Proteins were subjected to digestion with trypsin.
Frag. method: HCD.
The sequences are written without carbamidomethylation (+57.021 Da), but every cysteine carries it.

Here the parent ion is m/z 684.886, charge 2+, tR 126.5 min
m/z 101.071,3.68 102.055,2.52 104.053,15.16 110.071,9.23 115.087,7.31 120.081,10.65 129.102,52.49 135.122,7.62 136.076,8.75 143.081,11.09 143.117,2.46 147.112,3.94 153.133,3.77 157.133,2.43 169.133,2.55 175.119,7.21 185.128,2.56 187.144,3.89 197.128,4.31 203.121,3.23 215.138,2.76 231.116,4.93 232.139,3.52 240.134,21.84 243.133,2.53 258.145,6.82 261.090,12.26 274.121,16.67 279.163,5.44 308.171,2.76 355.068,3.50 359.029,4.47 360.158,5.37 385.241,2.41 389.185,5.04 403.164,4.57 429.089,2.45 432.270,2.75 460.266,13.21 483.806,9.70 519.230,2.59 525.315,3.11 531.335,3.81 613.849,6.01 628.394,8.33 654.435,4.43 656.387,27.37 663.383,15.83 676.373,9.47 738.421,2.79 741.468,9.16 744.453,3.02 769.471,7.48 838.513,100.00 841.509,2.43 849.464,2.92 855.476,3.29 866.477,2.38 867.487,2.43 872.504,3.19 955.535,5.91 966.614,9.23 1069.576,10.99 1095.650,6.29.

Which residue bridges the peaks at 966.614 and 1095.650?
That is a gap of 129.036, so it matches glutamate (E) (residue mass 129.043).

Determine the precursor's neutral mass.
The calculation (m/z − 1.00728) × 2 returns 1367.757 Da.

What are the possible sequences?
[Carbamyl]-VMEKPSPLLVGR
How sure: 0.99

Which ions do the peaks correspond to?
[(102.055, "immonium E"), (104.053, "immonium M"), (115.087, "a1"), (143.081, "b1"), (175.119, "y1"), (232.139, "y2"), (274.121, "b2"), (389.185, "int(MEK)"), (403.164, "b3"), (483.806, "y9^2"), (613.849, "y11^2"), (654.435, "y6"), (676.373, "p-17^2"), (838.513, "y8"), (966.614, "y9"), (1095.650, "y10")]

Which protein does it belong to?
Ras GTPase-activating protein-binding protein 1 (G3BP1, Q13283), residues 2 to 13 (not unique: other genes encoding it, 1).